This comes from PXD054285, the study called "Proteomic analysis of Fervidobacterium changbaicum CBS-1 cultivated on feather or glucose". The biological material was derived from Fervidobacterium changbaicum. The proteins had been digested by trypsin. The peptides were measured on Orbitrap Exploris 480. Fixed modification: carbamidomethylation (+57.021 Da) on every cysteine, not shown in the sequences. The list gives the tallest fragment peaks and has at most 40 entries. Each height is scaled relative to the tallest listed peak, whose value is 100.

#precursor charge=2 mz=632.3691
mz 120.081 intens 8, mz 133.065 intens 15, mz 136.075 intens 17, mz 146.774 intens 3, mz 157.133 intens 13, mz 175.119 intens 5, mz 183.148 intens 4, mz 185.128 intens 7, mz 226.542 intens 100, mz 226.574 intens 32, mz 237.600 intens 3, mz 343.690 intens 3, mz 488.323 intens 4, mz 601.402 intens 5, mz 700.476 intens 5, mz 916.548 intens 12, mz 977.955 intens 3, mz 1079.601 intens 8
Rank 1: ALYSEVISLLR
Est. probability: 99%
Chemical formula: C58H98N14O17
Matched intensity: 31%
Cleavages seen: 6 of 10
Protein: DUF4895 domain-containing protein (CBS1_06815, A0AAE5XB88)
Location: 201-211
Organism: Fervidobacterium changbaicum
Precursor neutral mass: 1262.724 Da
Order taken from the database: A1-L2, S4-E5, S8-L10
Peak annotations:
- 175.119: y(1) +R
- 488.323: y(4) +SLL
- 601.402: y(5) +I
- 700.476: y(6) +V
- 916.548: y(8) +SE
- 1079.601: y(9) +Y
- 185.128: b(2) +AL
- 157.133: a(2)
- 136.075: immonium Y